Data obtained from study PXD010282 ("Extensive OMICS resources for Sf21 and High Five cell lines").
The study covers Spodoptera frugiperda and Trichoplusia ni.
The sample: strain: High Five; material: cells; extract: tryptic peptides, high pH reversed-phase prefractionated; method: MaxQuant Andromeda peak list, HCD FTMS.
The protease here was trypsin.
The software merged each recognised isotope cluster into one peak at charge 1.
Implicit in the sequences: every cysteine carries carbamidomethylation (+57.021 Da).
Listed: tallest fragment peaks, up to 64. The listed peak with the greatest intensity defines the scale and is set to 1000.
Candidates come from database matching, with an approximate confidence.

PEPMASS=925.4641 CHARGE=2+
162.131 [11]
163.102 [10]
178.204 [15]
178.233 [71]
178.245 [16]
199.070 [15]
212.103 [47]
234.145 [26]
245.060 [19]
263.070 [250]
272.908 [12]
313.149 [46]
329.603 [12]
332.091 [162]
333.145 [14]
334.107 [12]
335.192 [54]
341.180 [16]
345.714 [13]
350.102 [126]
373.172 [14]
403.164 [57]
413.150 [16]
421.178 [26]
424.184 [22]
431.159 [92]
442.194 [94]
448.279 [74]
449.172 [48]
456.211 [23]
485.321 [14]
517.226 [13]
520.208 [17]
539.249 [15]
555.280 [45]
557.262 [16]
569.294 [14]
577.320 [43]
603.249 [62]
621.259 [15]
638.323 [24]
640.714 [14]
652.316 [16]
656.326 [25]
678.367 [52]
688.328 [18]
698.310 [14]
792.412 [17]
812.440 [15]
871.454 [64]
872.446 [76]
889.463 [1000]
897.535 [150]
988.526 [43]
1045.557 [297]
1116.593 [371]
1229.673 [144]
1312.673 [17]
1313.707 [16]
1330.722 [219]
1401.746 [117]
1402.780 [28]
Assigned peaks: 234.145 = y2, 335.192 = y3, 448.279 = y4, 577.320 = y5, 678.367 = y6, 792.412 = y7, 889.463 = y8, 988.526 = y9, 1045.557 = y10, 1116.593 = y11, 1229.673 = y12, 1330.722 = y13, 1401.746 = y14, 263.070 = b2, 350.102 = b3, 449.172 = b4, 520.208 = b5, 621.259 = b6, 871.454 = y8-H2O, 872.446 = y8-NH3, 1313.707 = y13-NH3, 199.070 = b2-CH4SO, 245.060 = b2-H2O, 332.091 = b3-H2O, 431.159 = b4-H2O, 456.211 = b5-CH4SO, 603.249 = b6-H2O, 421.178 = a4, 212.103 = int(PN), 313.149 = int(PNT), 373.172 = int(DSVA), 442.194 = int(PNTE), 555.280 = int(PNTEL), 656.326 = int(PNTELT)
Putative peptide: M[Oxidation]DSVATLAGVPNTELTSK
Confidence in the match: almost certain, 99%
Close rivals: none
Mods: oxidation on M1 | Calculated mass: 1848.9139 Da | Precursor mass error: -0.1 ppm | Intensity explained: 85% | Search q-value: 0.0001 | Protein match: Probable elongation factor 1-delta isoform X1 (LOC113496314, A0A7E5VSF0) | Species: Trichoplusia ni | Order not fixed by the main ion series: M1-D2, S17-K18